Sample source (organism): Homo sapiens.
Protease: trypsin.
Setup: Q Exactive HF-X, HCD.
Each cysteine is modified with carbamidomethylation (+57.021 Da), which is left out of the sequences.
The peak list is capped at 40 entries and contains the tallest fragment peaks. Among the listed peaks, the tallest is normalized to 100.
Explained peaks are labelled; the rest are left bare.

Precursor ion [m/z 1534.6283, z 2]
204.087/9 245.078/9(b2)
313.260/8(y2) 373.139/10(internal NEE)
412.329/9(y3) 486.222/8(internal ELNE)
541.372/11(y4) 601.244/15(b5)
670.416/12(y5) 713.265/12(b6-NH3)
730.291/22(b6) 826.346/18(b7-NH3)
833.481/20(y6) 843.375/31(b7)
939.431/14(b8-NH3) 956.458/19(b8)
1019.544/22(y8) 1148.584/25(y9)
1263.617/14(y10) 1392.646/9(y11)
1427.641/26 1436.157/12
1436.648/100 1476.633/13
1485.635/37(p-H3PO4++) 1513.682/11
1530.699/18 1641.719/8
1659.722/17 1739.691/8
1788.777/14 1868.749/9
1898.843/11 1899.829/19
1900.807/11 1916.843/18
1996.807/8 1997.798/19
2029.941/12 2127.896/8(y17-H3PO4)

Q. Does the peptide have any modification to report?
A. Yes, list phosphorylation on S12, phosphorylation on S13, a heavy SILAC label on R23 and a SILAC label on K24.

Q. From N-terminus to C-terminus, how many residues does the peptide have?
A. The peptide is 24 residues long.

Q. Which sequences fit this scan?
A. DELNEELIQEES[Phospho]S[Phospho]EDEGEYEEVR[Label:13C(6)]K[Label:2H(4)] (99%)

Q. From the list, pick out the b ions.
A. b2, b5, b6, b7 and b8.

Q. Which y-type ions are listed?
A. y2, y3, y4, y5, y6, y8, y9, y10 and y11.

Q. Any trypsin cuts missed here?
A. Missed cleavages: none.